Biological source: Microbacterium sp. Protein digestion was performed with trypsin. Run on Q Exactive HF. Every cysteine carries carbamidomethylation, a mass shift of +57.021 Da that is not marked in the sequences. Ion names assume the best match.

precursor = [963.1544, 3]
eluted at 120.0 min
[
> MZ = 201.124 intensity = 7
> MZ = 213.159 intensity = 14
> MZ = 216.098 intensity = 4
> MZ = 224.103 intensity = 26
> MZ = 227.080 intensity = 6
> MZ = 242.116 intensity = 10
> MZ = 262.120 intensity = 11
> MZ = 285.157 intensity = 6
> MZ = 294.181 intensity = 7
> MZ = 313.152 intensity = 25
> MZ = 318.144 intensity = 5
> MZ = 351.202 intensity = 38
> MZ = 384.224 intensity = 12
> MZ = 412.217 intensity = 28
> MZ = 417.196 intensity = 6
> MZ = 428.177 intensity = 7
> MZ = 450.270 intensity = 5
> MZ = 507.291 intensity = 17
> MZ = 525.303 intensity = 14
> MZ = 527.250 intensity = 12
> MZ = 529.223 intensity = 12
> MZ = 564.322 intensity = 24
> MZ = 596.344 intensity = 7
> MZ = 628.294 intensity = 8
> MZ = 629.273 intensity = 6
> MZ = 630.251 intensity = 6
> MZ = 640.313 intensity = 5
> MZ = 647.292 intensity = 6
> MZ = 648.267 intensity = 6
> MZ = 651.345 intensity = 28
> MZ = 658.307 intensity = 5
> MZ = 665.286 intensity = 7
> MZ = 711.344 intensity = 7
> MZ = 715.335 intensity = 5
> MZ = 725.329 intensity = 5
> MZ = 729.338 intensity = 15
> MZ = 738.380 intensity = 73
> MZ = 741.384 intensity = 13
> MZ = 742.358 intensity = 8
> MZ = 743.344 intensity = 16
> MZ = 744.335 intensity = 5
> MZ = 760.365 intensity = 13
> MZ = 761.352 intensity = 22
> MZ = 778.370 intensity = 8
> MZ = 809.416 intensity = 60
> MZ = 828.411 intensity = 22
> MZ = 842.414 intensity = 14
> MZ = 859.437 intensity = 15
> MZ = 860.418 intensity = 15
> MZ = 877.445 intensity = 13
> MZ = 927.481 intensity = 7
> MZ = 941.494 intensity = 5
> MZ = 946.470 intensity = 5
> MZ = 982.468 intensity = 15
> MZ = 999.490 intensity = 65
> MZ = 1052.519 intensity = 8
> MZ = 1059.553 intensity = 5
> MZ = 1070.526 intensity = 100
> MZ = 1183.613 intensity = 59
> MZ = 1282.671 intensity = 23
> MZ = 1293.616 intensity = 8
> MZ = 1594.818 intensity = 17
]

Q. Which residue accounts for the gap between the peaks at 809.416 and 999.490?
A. The distance between the peaks is 190.074, which fits the residue mass of tryptophan (W) with oxidation to kynurenine, 190.074.

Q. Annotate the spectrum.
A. y2+ +FK (294.181), y3+ +G (351.202), y4+ +V (450.270), y5+ +G (507.291), y6+ +G (564.322), y7+ +S (651.345), y8+ +S (738.380), y9+ +A (809.416), y10+ +W(+3.99) (999.490), y11+ +A (1070.526), y12+ +I (1183.613), y13+ +V (1282.671), y17+ (1594.818), b6+ (665.286), b7+ +I (778.370), b8+ +V (877.445), b12+ (1293.616), y10-NH3+ (982.468), y11-H2O+ (1052.519), y11-NH3++ (527.250), b3-H2O+ (318.144), b6-NH3+ (648.267), b7-H2O+ (760.365), b7-NH3+ (761.352), b8-H2O+ (859.437), b8-NH3+ (860.418), b9-H2O+ (946.470), b10-H2O+ (1059.553), SI internal (201.124), IV internal (213.159), NT internal (216.098), PSG-H2O internal (224.103), PSG internal (242.116), FN internal (262.120), PSGA internal (313.152), PSGAV internal (412.217), SITD internal (417.196), PSGAVI internal (525.303)

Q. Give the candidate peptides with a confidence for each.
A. STFNNTIVSITDPSGAVIAW(+3.99)ASSGGVGFK
Confidence: 0.90

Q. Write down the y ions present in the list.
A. y2, y3, y4, y5, y6, y7, y8, y9, y10, y11, y12, y13 and y17.